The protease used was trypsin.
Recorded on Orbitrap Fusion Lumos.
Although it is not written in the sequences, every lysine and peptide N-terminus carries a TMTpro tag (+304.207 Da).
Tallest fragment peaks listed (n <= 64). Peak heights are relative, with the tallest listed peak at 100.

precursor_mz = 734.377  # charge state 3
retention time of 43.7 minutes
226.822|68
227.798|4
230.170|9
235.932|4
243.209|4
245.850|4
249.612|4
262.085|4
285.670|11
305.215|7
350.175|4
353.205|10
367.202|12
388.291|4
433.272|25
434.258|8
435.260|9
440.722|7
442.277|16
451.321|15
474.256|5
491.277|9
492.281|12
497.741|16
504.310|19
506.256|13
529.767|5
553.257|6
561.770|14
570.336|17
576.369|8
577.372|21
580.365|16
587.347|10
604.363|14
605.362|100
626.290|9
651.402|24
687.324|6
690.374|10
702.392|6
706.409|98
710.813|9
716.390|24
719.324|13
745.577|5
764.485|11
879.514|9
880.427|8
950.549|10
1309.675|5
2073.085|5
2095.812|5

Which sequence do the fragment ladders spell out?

A precursor at m/z 734.377 with charge 3+ means a neutral mass of 2200.109 Da.

From a start of water plus a proton (19.018), the y ions read from the C-terminal end:
y1 451.321: +432.303 = K(+304.21)
y2 580.365: +129.044 = E
y3 651.402: +71.037 = A
y4 764.485: +113.083 = L/I
y5 879.514: +115.029 = D
y6 950.549: +71.035 = A
What is left from the last y ion to MH+: 1250.57 = an unresolved gap

b series, N-terminal residue first, counted from a proton (1.007):
b1 442.277: +441.270 = H with the terminal +304.21
b2 570.336: +128.059 = Q
b4 880.427: +310.091 = a gap (could be M(+15.99) + Y, in either order)

b 880.427 plus y 950.549 differs from the neutral mass plus two protons by 371.15 = an unresolved gap

These steps get as far as HQ[310.091][371.15]ADLAEK, leaving the gaps open. Any L could be I.

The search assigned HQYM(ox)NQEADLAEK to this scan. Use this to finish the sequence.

310.091 = YM(ox) (calculated 310.099)
371.15 = NQE (calculated 371.144)
Peptide mass: 2200.108 Da (calculated).

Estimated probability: 99%
Marked peaks: 451.321: y1, 580.365: y2, 651.402: y3, 764.485: y4, 879.514: y5, 950.549: y6, 442.277: b1, 570.336: b2, 285.670: b2(2+), 367.202: b3(2+), 880.427: b4, 440.722: b4(2+), 497.741: b5(2+), 561.770: b6(2+), 626.290: b7(2+), 719.324: b9(2+), 553.257: b6-NH3(2+), 710.813: b9-NH3(2+), 305.215: intact tag